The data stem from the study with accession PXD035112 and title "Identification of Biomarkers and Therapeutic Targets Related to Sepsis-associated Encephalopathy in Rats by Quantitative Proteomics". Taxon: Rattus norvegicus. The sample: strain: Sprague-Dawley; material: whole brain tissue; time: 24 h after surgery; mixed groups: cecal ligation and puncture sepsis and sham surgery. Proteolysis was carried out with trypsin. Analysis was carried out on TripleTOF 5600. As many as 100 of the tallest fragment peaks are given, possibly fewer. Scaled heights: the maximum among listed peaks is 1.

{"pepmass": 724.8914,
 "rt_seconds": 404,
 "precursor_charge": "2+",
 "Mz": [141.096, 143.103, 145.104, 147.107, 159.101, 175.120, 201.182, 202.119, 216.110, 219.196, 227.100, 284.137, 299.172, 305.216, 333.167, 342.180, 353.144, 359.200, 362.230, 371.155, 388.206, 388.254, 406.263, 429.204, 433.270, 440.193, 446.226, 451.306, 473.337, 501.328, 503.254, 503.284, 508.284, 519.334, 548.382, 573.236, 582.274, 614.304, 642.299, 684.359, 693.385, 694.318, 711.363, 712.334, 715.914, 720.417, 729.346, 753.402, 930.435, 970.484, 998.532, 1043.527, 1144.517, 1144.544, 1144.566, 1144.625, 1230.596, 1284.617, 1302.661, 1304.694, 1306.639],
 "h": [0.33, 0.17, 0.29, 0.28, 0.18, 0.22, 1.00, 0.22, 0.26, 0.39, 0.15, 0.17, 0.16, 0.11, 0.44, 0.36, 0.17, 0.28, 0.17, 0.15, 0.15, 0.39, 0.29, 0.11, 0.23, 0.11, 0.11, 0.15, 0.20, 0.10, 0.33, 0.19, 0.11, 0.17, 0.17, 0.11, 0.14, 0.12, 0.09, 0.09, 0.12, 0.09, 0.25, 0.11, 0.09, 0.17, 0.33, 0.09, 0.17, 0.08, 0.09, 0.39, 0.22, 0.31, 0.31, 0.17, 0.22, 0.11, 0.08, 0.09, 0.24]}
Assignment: [iTRAQ8plex]-TISNPEGSPSR [near certain]
Mass error: +7.5 ppm; Share of listed intensity explained: 24%; Measured neutral mass: 1447.768 Da; Stretches of unproven order: S3-N4, P5-E6, G7-S8, P9-S10
Peak assignments: 175.12 (y(1)+) | 342.18 (y(3)-NH3+) | 359.20 (y(3)+) | 371.16 (int(PEGS)) | 406.26 (b(1)+) | 429.20 (y(4)-NH3+) | 501.33 (b(2)-H2O+) | 503.25 (y(5)+) | 712.33 (y(7)-NH3+) | 720.42 (b(4)+) | 729.35 (y(7)+) | 930.44 (y(9)+) | 1043.53 (y(10)+)